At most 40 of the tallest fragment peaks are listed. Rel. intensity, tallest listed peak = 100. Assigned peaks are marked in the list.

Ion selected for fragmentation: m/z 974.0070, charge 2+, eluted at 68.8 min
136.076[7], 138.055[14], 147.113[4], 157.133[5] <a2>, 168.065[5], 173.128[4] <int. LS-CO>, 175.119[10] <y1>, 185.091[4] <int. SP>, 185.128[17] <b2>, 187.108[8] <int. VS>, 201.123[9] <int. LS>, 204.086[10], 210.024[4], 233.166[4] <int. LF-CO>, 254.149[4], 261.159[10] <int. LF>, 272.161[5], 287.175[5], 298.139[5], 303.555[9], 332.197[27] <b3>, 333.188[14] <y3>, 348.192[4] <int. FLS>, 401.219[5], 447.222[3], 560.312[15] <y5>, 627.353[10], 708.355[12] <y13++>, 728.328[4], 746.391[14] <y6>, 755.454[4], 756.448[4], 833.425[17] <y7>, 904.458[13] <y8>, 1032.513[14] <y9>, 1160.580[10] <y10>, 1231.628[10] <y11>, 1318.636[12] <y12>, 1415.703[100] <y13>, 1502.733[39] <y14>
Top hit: ALFLSPSAQQASWQVSAR, almost certain, 99%
Mass error: -0.8 ppm
Bonds covered: 14 of 17
Species: Homo sapiens
Observed mass: 1945.999 Da
Residues the ladder does not order: A1-L2, Q14-V15, S16-A17

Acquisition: The biological material was derived from Homo sapiens. Recorded for this sample: material: aortic valve leaflet; extract: 4 M guanidine hydrochloride extract (core matrisome), deglycosylated. The protein sample was treated with trypsin for digestion. The instrument was Q Exactive HF, and the fragmentation method was HCD.